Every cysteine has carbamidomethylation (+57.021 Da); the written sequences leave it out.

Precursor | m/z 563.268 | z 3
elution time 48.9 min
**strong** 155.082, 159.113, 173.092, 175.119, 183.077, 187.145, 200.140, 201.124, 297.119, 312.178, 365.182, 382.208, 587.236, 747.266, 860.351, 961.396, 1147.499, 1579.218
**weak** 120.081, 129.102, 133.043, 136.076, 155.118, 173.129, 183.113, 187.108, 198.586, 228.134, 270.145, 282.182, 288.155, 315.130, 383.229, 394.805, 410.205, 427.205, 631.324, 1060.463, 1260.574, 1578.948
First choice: EANILSVTLCCDHR (prob. 99%)
Molecular formula: C68H114N22O24S2
Monoisotopic mass: 1686.7818 Da
Explained intensity: 78%
Measured neutral mass: 1686.782 Da
Residues whose order the peaks leave open: E1-N3
Assigned peaks: imm C(cam) = 133.043, internal-SV-CO = 159.113, a2 = 173.092, internal-LS-CO = 173.129, y1 = 175.119, b2-H2O = 183.077, internal-LS-H2O = 183.113, internal-SV = 187.108, internal-NI-CO = 200.140, internal-LS = 201.124, internal-NI = 228.134, internal-SVT-H2O = 270.145, internal-SVT = 288.155, b3-H2O = 297.119, y2 = 312.178, b3 = 315.130, b4-H2O = 410.205, y3 = 427.205, y4 = 587.236, y5 = 747.266, y6 = 860.351, y7 = 961.396, y8 = 1060.463, y9 = 1147.499, y10 = 1260.574

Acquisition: Sample origin: Schistosoma mansoni. Recorded for this sample: material: esophageal fragment; time: adult, 45 days after mouse infection. The digestion used trypsin.